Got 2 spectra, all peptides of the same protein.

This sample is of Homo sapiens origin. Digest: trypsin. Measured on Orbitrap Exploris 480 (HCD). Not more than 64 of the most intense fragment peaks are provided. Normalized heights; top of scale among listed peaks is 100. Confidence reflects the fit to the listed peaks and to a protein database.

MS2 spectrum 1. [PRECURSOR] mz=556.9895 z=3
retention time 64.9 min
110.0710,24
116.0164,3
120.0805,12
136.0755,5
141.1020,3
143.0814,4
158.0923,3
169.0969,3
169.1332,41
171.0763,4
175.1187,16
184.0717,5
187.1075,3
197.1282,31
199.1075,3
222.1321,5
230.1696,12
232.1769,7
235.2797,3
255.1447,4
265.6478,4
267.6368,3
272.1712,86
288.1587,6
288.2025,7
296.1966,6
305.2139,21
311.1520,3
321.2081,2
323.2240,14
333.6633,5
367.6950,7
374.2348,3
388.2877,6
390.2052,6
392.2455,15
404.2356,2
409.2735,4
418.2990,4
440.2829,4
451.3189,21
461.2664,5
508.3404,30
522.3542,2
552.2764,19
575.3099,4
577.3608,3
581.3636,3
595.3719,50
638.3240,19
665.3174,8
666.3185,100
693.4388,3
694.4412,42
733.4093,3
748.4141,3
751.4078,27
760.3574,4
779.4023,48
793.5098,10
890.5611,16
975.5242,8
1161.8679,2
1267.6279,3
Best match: [+304.2071]-SC[+57.0215]NIPVVSGK[+304.2071]
Estimated confidence: 0.99
Matched peaks: y1 451.3189, y2 508.3404, y3 595.3719, y4 694.4412, y5 793.5098, y6 890.5611, b1 392.2455, b2 552.2764, b3 666.3185, b4 779.4023, b6 975.5242, y3-18 577.3608, a3 638.3240, a4 751.4078, internal VS-18 169.0969, internal PV-28 169.1332, internal VS 187.1075, internal PV 197.1282, internal PVV 296.1966, whole tag 305.2139

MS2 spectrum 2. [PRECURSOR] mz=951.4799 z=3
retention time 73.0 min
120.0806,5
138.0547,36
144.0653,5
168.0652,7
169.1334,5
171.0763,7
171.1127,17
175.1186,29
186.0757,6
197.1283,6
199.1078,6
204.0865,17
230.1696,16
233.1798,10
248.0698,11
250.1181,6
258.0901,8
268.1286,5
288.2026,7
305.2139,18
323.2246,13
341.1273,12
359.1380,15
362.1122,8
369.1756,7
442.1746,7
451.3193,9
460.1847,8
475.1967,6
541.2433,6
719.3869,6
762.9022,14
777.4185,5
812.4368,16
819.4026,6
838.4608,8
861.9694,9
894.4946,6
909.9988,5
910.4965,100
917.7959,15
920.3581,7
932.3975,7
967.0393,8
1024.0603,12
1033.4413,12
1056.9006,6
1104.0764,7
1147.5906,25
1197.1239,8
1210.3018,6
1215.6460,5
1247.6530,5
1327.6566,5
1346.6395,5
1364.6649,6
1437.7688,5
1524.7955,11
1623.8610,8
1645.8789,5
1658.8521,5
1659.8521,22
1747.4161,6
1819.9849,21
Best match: TPC[+57.0215]TVSC[+57.0215]NIPVVSGK[+304.2071]EC[+57.0215]EEIIR
Estimated confidence: 0.99
Matched peaks: y1 175.1186, y2 288.2026, y6 819.4026, y9 1437.7688, y9(2+) 719.3869, y10 1524.7955, y10(2+) 762.9022, y11 1623.8610, y11(2+) 812.4368, y12(2+) 861.9694, y13 1819.9849, y13(2+) 910.4965, y14(2+) 967.0393, y15(2+) 1024.0603, y16(2+) 1104.0764, y17(2+) 1147.5906, y18(2+) 1197.1239, y19(2+) 1247.6530, y20(2+) 1327.6566, y21(3+) 917.7959, b2 199.1078, b3 359.1380, b4 460.1847, b8 920.3581, b9 1033.4413, b3-18 341.1273, b4-18 442.1746, b5-18 541.2433, a2 171.1127, internal PV-28 169.1334, internal PV 197.1283, internal SC[+57.0215] 248.0698, internal PC[+57.0215] 258.0901, internal SC[+57.0215]N 362.1122, internal SC[+57.0215]NI 475.1967, whole tag 305.2139

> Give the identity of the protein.
Fibrinogen beta chain (FGB, P02675).

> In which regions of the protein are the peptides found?
TPCTVSCNIPVVSGKECEEIIR (225-246), SCNIPVVSGK (230-239).

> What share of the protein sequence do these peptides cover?
Residues covered: 22; residues in the protein: 491; coverage: 4%.